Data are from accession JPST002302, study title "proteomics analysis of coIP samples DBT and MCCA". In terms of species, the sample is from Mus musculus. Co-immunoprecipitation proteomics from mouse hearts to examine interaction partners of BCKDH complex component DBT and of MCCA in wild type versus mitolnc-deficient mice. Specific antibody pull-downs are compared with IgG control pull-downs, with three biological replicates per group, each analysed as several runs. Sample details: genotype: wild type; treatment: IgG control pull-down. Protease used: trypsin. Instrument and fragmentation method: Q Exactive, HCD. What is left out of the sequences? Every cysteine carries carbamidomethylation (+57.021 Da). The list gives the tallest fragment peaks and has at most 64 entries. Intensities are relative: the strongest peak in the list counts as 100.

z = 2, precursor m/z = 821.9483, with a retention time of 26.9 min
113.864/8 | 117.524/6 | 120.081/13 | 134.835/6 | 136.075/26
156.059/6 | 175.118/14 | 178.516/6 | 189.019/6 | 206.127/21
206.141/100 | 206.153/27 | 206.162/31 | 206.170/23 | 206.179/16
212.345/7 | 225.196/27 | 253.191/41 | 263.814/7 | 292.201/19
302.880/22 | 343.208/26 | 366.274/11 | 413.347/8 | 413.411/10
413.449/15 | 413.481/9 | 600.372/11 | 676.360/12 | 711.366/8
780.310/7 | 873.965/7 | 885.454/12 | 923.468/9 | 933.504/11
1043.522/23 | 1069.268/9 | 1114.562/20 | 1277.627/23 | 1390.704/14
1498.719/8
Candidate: (+26.02)-LLIYAASNQGSGVPAR (speculative)
Peak labels:
136.075	imm. Y
175.118	y1
225.196	a2
253.191	b2
343.208	y3
366.274	b3
600.372	b5
885.454	y9
1043.522	y11
1114.562	y12
1277.627	y13
1390.704	y14